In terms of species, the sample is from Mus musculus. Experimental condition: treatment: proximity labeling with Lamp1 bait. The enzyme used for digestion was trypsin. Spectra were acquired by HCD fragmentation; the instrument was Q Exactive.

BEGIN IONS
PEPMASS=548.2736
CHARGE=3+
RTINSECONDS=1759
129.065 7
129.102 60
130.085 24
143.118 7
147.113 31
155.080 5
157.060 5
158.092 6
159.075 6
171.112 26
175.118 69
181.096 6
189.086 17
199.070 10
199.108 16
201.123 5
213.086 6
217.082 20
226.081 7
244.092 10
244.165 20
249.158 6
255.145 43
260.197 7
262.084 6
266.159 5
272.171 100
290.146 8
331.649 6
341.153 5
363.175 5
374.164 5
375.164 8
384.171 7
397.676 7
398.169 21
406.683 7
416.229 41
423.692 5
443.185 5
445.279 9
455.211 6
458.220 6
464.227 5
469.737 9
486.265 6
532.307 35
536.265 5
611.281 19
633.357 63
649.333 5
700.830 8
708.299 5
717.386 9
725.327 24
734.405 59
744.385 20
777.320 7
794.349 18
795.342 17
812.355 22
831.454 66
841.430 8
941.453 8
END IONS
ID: HKDTENSPTTSANLK
How sure: 99%
Close rivals: none close
Bonds covered: 10 of 14 | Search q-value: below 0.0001 | Protein: Breast carcinoma-amplified sequence 1 homolog (Bcas1, Q80YN3)
Identified fragments:
| m/z | ion |
|---|---|
| 129.102 | y1-H2O |
| 130.085 | y1-NH3 |
| 147.113 | y1 |
| 159.075 | internal SA |
| 171.112 | internal PT-CO |
| 181.096 | internal PT-H2O |
| 189.086 | internal TS |
| 199.070 | internal DT-H2O |
| 199.108 | internal PT |
| 217.082 | internal DT |
| 226.081 | internal EN-H2O |
| 244.092 | internal EN |
| 260.197 | y2 |
| 266.159 | b2 |
| 363.175 | b3-H2O |
| 397.676 | b7-H2O 2+ |
| 398.169 | b7-NH3 2+ |
| 406.683 | b7 2+ |
| 416.229 | y8 2+ |
| 445.279 | y4 |
| 455.211 | b8 2+ |
| 464.227 | b4-H2O |
| 532.307 | y5 |
| 611.281 | b5 |
| 633.357 | y6 |
| 708.299 | b6-NH3 |
| 717.386 | y7-NH3 |
| 725.327 | b6 |
| 734.405 | y7 |
| 744.385 | y14-H2O 2+ |
| 794.349 | b7-H2O |
| 795.342 | b7-NH3 |
| 812.355 | b7 |
| 831.454 | y8 |